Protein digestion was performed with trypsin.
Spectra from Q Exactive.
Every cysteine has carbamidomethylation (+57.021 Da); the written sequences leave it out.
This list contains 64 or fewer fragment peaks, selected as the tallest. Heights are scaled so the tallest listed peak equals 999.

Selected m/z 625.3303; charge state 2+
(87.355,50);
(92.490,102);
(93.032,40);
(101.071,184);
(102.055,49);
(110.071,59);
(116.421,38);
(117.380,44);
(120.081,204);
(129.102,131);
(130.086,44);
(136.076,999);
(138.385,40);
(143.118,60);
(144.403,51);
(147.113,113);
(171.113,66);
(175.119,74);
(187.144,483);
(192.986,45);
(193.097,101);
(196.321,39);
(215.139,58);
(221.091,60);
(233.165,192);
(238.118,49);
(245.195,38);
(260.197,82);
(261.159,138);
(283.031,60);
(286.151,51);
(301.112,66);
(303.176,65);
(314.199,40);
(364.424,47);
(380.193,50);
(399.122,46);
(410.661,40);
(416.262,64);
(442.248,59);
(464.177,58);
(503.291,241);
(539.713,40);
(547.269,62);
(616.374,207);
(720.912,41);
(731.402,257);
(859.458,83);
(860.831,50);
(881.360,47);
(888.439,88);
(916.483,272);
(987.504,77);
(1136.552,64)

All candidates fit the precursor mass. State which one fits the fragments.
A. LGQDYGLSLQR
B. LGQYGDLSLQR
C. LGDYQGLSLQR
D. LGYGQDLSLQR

D, that is, LGYGQDLSLQR.

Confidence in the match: firm
Ion assignments: 101.071 is immonium Q; 136.076 is immonium Y; 143.118 is a(2); 171.113 is b(2); 175.119 is y(1); 193.097 is internal GY-CO; 221.091 is internal GY; 286.151 is y(2)-NH3; 301.112 is internal GQD; 303.176 is y(2); 416.262 is y(3); 464.177 is internal YGQD; 503.291 is y(4); 616.374 is y(5); 731.402 is y(6); 859.458 is y(7); 916.483 is y(8); 1136.552 is y(10)